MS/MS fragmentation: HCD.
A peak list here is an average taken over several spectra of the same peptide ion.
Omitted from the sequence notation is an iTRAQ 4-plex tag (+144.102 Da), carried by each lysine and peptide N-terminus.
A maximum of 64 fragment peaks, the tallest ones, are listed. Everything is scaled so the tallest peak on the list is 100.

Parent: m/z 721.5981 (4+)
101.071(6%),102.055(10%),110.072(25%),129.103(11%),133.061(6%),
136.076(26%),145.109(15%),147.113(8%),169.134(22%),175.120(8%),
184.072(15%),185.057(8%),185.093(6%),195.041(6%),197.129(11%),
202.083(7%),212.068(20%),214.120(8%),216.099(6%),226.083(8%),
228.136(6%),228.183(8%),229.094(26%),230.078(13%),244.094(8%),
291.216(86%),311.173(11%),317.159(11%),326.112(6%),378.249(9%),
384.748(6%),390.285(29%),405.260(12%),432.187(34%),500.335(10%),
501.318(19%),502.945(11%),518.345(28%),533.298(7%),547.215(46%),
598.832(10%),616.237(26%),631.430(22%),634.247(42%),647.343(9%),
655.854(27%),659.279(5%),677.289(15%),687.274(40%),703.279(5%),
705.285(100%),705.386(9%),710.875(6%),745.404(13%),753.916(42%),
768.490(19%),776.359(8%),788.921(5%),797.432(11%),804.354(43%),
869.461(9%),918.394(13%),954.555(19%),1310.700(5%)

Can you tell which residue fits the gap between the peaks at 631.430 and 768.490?
Observed difference: 137.060. Matching residue: histidine (H). Residue mass: 137.059.

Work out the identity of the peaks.
101.071 Imm-Q, 102.055 Imm-E, 110.072 Imm-H, 145.109 tag ion, 169.134 internal PV-CO, 185.093 internal SP, 197.129 internal PV, 214.120 internal VN, 228.136 internal QV, 229.094 internal NN, 291.216 y1, 311.173 internal PVN, 317.159 b2, 384.748 y5 2+, 390.285 y2, 432.187 b3, 500.335 y3-H2O, 501.318 y3-NH3, 502.945 y12 3+, 518.345 y3, 533.298 y8-NH3 2+, 547.215 b4, 598.832 y9 2+, 616.237 b5-H2O, 631.430 y4, 634.247 b5, 647.343 y10-NH3 2+, 655.854 y10 2+, 677.289 a6, 687.274 b6-H2O, 705.285 b6, 705.386 y11 2+, 745.404 y12-NH3 2+, 753.916 y12 2+, 768.490 y5, 776.359 a7, 788.921 y13-NH3 2+, 797.432 y13 2+, 804.354 b7, 869.461 y15 2+, 918.394 b8, 954.555 y7, 1310.700 y10

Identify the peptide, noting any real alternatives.
GDDDSAVNNNGSSPVNNQGEHIQVK [99%]

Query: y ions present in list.
y1, y2, y3, y4, y5, y7, y9, y10, y11, y12, y13 and y15.

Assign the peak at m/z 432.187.
The peak at m/z 432.187 comes from b3, that is, the first 3 residues (GDD), charge 1+.

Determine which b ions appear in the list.
b2, b3, b4, b5, b6, b7 and b8.